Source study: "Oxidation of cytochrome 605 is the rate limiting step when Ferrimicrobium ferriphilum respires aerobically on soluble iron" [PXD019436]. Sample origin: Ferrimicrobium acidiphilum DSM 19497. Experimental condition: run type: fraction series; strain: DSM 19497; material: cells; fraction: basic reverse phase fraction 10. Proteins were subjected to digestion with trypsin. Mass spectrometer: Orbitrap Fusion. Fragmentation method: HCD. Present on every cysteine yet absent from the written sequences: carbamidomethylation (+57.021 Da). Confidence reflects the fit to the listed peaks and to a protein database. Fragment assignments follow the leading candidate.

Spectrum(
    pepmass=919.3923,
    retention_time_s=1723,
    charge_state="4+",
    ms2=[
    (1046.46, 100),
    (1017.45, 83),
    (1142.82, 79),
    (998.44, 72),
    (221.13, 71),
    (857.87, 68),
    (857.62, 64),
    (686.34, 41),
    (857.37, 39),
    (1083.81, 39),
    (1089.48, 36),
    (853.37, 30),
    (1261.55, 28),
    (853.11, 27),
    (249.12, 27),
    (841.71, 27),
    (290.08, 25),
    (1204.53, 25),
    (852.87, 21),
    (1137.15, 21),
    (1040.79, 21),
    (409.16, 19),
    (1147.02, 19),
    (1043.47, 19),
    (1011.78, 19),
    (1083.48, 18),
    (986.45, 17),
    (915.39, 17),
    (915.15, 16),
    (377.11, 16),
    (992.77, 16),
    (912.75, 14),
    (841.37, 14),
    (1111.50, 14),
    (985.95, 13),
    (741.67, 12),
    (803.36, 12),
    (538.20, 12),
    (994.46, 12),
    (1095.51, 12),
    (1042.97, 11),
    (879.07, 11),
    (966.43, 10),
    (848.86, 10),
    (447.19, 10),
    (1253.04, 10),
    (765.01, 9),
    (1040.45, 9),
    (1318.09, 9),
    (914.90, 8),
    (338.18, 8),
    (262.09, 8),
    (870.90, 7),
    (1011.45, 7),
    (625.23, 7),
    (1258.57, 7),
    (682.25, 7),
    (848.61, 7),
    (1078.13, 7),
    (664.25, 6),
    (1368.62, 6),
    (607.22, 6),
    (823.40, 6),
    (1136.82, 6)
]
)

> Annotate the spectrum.
- a2+, 221.13
- b2+, 249.12
- internal-CT, 262.09
- internal-CQ(deam), 290.08
- y2+, 338.18
- internal-CQ(deam)S, 377.11
- b3+, 409.16
- b4+, 538.20
- b5-H2O+, 607.22
- b5+, 625.23
- b6-H2O+, 664.25
- b6+, 682.25
- y5+, 686.34
- y19+++, 765.01
- y20+++, 803.36
- y6+, 823.40
- y21+++, 841.37
- y21+++ M+1, 841.71
- y29++++, 857.37
- y29++++ M+1, 857.62
- y29++++ M+2, 857.87
- y14++, 870.90
- y22+++, 879.07
- y23+++, 912.75
- p-H2O++++, 914.90
- p-NH3++++, 915.15
- p-NH3++++ M+1, 915.39
- y16++, 985.95
- y16++ M+1, 986.45
- y8+, 994.46
- y25+++, 998.44
- y26+++, 1017.45
- y17++, 1042.97
- y17++ M+1, 1043.47
- y27+++, 1046.46
- y28+++, 1089.48
- y9+, 1095.51
- y18++, 1111.50
- y29+++, 1142.82
- y19++, 1147.02
- y20++, 1204.53
- y21-NH3++, 1253.04
- y10+, 1258.57
- y21++, 1261.55
- y22++, 1318.09
- y23++, 1368.62

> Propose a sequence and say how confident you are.
TFCQ(deam)SGPCTINN(deam)AHNTESFTFYTGNHPHNYR
Confidence: 85%
Other candidates: TFCQ(deam)SGPCTIN(deam)NAHNTESFTFYTGNHPHNYR, probability 10%
Same sequence; the site is what is uncertain.